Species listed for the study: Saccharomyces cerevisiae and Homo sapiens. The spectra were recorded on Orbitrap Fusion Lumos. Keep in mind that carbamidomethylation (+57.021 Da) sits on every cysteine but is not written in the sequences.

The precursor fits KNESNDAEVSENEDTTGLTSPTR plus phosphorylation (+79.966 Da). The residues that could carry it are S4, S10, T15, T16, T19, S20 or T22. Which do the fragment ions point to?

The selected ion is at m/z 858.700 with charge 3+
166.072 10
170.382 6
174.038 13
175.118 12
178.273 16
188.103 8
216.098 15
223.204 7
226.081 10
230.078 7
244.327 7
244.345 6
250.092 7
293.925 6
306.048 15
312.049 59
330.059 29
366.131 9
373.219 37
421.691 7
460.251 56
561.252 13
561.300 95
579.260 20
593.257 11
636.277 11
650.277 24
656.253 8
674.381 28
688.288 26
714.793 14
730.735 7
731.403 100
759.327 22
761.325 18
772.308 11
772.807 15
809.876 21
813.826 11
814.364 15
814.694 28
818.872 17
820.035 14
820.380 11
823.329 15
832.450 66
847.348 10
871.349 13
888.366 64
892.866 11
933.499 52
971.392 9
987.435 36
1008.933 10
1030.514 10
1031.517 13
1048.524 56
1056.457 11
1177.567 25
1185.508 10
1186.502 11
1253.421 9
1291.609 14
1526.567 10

S10 accounts for y_9 at 933.499, y_10 at 1048.524 and y_11 at 1177.567, which T15 cannot do. The ions b_6 at 688.288, b_8 at 888.366 and b_9 at 987.435 fit S10 and not S4. The assignment to S10 agrees with y_8 at 832.450, y_9 at 933.499 and y_10 at 1048.524, while the assignment to T16 does not. The peptide is KNESNDAEVS(ph)ENEDTTGLTSPTR; the site is S10.

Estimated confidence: 99%
Fragment matches: y_1 at 175.118, ND internal at 230.078, y_3 at 373.219, y_4 at 460.251, y_5 at 561.300, b_11-H3PO4²⁺ at 593.257, b_12-H3PO4²⁺ at 650.277, y_6 at 674.381, b_6 at 688.288, b_13-H3PO4²⁺ at 714.793, y_7 at 731.403, b_7 at 759.327, b_14-H3PO4²⁺ at 772.308, b_14-H3PO4²⁺ M+1 at 772.807, y_8 at 832.450, b_8-NH3 at 871.349, b_8 at 888.366, y_9 at 933.499, b_9 at 987.435, b_19-H3PO4²⁺ at 1008.933, y_10-H2O at 1030.514, y_10 at 1048.524, b_10-H3PO4 at 1056.457, y_11 at 1177.567, b_11-H3PO4 at 1185.508, b_11-H3PO4 M+1 at 1186.502, y_12 at 1291.609, b_13 at 1526.567